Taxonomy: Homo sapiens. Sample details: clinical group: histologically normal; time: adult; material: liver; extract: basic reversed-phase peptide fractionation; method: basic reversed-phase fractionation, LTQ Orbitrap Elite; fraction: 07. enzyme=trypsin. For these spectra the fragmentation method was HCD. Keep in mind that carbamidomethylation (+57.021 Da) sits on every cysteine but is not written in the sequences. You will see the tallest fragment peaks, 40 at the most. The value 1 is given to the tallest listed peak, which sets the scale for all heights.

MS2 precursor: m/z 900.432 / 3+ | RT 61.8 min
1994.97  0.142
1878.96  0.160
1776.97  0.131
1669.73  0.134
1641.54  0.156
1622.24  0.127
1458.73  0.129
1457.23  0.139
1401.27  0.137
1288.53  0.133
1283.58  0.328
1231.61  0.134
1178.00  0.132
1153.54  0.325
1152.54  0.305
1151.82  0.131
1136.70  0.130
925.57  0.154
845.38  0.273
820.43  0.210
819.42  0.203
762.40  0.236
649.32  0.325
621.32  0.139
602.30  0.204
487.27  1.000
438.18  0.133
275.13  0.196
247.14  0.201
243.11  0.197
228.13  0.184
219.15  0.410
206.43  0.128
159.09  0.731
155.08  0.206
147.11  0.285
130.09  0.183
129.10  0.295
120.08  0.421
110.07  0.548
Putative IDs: {"FVQHHIGPVNTWMGLHDQN(+0.98)GPWK": 0.90}
PTMs: deamidation on N19 | Formula: C124H175N35O32S | Theoretical neutral mass: 2698.2863 Da | Bond coverage: 10 of 22 | Protein's organism: Homo sapiens | Precursor neutral mass: 2698.274 Da
Ion assignments: 487.27 y4, 159.09 imm W, 110.07 imm H, 120.08 imm F, 219.15 a2, 1283.58 y11, 1153.54 y10 iso1, 649.32 b5, 1152.54 y10, 129.10 y1-H2O, 147.11 y1, 845.38 y7, 762.40 b6, 820.43 b7 iso1, 155.08 int GP, 602.30 y5, 819.42 b7, 247.14 b2, 275.13 int HH, 228.13 int VQ, 130.09 y1-NH3, 621.32 a5